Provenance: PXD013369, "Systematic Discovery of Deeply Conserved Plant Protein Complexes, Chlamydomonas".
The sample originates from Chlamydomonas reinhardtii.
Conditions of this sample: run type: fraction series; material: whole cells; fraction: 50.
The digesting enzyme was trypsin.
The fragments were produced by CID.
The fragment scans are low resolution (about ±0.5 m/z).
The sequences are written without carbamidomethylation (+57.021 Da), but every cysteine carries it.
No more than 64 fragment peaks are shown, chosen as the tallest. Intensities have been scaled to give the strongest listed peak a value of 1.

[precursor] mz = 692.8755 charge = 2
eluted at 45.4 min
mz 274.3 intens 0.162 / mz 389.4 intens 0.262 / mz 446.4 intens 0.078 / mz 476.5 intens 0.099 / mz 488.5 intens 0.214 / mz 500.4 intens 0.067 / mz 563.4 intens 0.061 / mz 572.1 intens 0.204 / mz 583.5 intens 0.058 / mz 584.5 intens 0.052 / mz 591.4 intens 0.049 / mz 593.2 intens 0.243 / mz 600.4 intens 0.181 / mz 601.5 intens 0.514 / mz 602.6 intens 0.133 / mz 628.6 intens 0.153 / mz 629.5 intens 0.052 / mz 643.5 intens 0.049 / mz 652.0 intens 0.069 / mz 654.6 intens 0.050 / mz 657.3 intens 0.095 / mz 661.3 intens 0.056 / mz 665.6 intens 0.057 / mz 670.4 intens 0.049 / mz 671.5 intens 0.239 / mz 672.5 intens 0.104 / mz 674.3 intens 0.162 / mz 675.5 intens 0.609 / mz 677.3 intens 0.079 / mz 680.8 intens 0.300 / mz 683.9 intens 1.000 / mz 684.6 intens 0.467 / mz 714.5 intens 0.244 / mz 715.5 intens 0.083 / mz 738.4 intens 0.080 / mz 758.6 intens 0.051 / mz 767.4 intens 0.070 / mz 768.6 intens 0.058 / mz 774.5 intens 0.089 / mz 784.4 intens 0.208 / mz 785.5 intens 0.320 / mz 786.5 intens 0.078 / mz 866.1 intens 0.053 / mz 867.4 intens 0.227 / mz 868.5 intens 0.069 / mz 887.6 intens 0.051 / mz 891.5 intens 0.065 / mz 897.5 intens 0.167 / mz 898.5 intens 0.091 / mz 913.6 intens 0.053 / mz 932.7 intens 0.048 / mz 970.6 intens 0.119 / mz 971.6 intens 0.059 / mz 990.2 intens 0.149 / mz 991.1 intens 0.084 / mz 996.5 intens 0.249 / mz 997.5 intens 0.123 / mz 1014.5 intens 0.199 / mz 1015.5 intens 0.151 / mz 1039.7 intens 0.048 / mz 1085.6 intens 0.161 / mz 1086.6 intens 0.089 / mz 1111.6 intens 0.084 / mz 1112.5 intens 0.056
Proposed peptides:
1. AEVDGQAILVDVR: 0.99
Molecular formula: C59H101N17O21; Error: +0.5 ppm; Intensity explained: 55%; Cleavages seen: 11 of 12; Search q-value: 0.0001; Measured neutral mass: 1383.736 Da; Order taken from the database: V12-R13
Peak labels: 683.9 precursor-H2O++, 601.5 y5+, 785.5 y7+, 389.4 y3+, 996.5 b10+, 714.5 y6+, 593.2 y11++, 671.5 b7+, 488.5 y4+, 784.4 b8+, 600.4 b6+, 897.5 b9+, 274.3 y2+, 1085.6 y10+, 602.6 y5+ isotope, 997.5 b10+ isotope, 970.6 y9+, 672.5 b7+ isotope, 657.3 y12++, 898.5 b9+ isotope, 1086.6 y10+ isotope, 1111.6 b11+, 715.5 y6+ isotope, 786.5 y7+ isotope, 971.6 y9+ isotope, 1112.5 b11+ isotope, 913.6 y8+